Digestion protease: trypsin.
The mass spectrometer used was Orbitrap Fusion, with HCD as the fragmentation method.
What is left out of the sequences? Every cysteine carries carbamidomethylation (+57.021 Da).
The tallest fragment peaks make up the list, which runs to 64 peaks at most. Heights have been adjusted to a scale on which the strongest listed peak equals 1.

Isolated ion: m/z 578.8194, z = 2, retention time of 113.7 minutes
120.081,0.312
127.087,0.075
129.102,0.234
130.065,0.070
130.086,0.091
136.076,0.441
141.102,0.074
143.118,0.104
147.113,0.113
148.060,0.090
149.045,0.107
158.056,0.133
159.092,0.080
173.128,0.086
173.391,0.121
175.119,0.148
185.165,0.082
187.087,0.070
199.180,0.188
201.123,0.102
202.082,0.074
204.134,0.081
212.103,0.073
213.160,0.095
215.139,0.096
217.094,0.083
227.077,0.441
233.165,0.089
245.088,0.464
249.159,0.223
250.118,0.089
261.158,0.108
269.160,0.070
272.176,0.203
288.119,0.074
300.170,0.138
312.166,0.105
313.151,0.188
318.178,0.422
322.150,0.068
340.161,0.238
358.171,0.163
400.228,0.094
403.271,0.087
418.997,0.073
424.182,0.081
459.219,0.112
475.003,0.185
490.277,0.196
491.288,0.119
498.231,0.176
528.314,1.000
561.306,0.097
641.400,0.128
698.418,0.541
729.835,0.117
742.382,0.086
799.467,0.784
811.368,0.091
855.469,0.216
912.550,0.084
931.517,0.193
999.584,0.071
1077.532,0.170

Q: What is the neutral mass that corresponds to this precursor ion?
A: In daltons, 1155.624, from (m/z − 1.00728) × 2.

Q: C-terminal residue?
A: Lysine (K)

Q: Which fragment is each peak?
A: 129.102 y1-18, 130.086 y1-17, 147.113 y1, 158.056 b1, 173.128 SL-28 internal, 201.123 SL internal, 204.134 y2, 215.139 LT internal, 217.094 a2, 227.077 b2-18, 245.088 b2, 261.158 y3, 318.178 y4, 340.161 b3-18, 358.171 b3, 459.219 b4, 491.288 y11-18(2+), 498.231 b5-18, 528.314 y6, 641.400 y7, 698.418 y8, 799.467 y9, 912.550 y10, 999.584 y11

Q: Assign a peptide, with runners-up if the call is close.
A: [Carbamyl]-NSLTGLPIGGGK (0.90)